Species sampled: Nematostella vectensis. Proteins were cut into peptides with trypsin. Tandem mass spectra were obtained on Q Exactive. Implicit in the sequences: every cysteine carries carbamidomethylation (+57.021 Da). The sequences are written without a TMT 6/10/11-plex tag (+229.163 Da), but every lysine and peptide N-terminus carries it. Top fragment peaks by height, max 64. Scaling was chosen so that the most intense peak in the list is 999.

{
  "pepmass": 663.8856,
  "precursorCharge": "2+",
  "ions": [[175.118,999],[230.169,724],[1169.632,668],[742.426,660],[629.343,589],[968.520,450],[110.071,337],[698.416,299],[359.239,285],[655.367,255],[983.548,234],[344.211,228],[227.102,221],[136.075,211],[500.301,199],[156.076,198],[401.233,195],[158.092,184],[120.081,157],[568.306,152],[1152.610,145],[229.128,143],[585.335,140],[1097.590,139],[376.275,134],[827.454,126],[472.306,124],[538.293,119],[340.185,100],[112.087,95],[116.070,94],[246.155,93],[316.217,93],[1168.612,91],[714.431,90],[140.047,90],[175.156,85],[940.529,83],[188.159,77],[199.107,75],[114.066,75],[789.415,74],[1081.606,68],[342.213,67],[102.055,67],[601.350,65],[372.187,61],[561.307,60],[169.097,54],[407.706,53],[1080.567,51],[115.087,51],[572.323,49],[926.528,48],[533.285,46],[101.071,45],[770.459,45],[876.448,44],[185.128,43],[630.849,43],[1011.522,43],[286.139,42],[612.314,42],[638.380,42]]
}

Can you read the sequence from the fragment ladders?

The precursor at m/z 663.8856 with charge 2+ has a neutral mass of 1325.757 Da.

y series | from C-terminus | start H2O + H+ (19.018):
y1 175.118: +156.100 = R
y2 246.155: +71.037 = A
y3 359.239: +113.084 = L/I
y5 585.335: +226.096 = tentatively E + P, order unknown
y6 698.416: +113.081 = L/I
y7 827.454: +129.038 = E
y8 926.528: +99.074 = V
y9 983.548: +57.020 = G
Gap between the last y ion and the whole peptide (MH+): 343.22 = N with the terminal +229.16

b ladder, read from the N-terminal end, beginning with a proton (1.007):
b1 344.211: +343.204 = N with the terminal +229.16
b2 401.233: +57.022 = G
b3 500.301: +99.068 = V
b4 629.343: +129.042 = E
b5 742.426: +113.083 = L/I
b7 968.520: +226.094 = tentatively E + P, order unknown
b8 1081.606: +113.086 = L/I
Remainder from the last b ion to MH+ minus water: 227.15 = tentatively A + R, order unknown

Putting the steps together: NGVEL<226.094>LAR. This is not a full sequence. L is written for L/I.

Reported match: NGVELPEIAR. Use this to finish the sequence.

The gap of 226.094 is PE, calculated 226.095.
Its calculated mass is 1325.751 Da, and the precursor gives 1325.757.

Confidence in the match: 99%
Labelled peaks: {"y1": 175.118, "whole tag": 230.169, "b5": 742.426, "b4": 629.343, "b7": 968.520, "y6": 698.416, "y3": 359.239, "precursor-NH3^2": 655.367, "y9": 983.548, "b1": 344.211, "int. PE": 227.102, "b3": 500.301, "b2": 401.233, "y1-NH3": 158.092, "y5-NH3": 568.306, "y2-NH3": 229.128, "y5": 585.335, "y7": 827.454, "a3": 472.306, "int. ELP": 340.185, "imm. R-NH3": 112.087, "y2": 246.155, "a1": 316.217, "a5": 714.431, "a7": 940.529, "int. PE-CO": 199.107, "b8": 1081.606, "y3-NH3": 342.213, "imm. E": 102.055, "a4": 601.350, "y8": 926.528, "int. IA": 185.128, "int. GVE": 286.139, "b4-NH3": 612.314}